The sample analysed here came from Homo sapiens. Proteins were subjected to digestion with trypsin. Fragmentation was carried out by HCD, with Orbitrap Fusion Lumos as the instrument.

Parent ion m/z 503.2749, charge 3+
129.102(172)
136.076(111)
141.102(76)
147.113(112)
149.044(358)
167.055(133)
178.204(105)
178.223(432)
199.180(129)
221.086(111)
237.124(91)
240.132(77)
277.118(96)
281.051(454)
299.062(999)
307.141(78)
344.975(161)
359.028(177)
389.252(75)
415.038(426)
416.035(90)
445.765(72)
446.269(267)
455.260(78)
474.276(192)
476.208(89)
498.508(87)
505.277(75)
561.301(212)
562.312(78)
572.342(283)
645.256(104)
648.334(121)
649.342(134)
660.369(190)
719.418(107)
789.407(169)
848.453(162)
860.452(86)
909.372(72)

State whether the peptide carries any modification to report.
Yes. Modification list: a diglycine remnant of ubiquitin on K12.

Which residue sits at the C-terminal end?
Lysine (K)

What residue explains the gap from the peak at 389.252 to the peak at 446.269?
The residue matching the gap of 57.017 is glycine (G), residue mass 57.021.

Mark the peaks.
572.342 b6, 446.269 y3, 561.301 y4, 660.369 y5, 129.102 y1-H2O, 789.407 y6, 848.453 b8, 147.113 y1, 719.418 b7, 455.260 b5-H2O, 389.252 y2

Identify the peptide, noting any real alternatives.
KGSISVFEVDGK(gg)K (prob. 98%)

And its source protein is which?
Histone acetyltransferase KAT7 (KAT7, O95251), residues 401 to 413.

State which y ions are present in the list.
y1, y2, y3, y4, y5 and y6.